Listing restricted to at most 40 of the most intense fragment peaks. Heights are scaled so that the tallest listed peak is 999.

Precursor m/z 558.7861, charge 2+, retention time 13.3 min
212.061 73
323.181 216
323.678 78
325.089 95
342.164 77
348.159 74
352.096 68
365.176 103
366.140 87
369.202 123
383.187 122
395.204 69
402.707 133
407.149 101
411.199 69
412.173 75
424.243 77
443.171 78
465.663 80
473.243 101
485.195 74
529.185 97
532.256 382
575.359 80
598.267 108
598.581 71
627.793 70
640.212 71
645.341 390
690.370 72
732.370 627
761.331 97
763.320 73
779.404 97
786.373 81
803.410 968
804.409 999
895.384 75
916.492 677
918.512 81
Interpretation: AELASLYHGR - near certain, 99%
Elemental formula: C49H77N15O15 | Monoisotopic mass: 1115.5724 Da | Mass error: -13.2 ppm | Bonds covered: 6 of 9 | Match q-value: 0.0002 | Neutral mass: 1115.558 Da
Identified fragments: 804.409 (y7 M+1); 803.410 (y7); 916.492 (y8); 732.370 (y6); 645.341 (y5); 532.256 (y4); 323.181 (y5(2+)); 369.202 (y3); 786.373 (y7-NH3)

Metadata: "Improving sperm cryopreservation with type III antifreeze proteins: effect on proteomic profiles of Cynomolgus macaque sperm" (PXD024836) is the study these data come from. Sample details: organism: Macaca fascicularis; material: sperm. Protein digestion was performed with trypsin. Mass spectrometer used: timsTOF Pro.